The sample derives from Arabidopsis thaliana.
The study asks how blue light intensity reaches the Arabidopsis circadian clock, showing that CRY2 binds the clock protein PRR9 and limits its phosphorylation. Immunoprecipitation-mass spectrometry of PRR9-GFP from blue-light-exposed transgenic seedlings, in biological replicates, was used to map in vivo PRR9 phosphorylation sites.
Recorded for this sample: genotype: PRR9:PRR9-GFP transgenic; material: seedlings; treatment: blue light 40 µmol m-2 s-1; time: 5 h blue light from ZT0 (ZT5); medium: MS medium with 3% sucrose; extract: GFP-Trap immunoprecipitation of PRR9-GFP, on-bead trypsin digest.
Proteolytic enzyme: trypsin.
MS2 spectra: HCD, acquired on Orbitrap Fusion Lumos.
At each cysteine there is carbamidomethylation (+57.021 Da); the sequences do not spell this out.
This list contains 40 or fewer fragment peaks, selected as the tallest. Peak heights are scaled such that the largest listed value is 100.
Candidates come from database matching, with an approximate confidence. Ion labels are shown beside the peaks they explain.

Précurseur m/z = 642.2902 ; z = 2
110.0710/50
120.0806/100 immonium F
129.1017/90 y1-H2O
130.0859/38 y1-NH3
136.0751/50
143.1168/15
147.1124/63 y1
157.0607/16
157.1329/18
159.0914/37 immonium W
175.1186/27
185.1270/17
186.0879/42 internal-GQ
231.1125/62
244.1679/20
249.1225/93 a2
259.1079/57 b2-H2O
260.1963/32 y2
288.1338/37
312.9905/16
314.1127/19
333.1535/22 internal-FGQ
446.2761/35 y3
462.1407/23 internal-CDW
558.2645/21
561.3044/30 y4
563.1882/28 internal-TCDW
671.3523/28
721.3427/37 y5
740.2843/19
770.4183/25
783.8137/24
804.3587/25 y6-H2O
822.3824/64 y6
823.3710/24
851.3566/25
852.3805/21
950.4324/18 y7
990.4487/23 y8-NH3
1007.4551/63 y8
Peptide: EFGQTCDWIK - 99%
Modified residues: only the fixed ones; Elemental formula: C57H82N14O18S; Precursor mass error: +0.5 ppm; Cleavages seen: 8 of 9; Precursor neutral mass: 1282.566 Da; Residues whose order the peaks leave open: E1-F2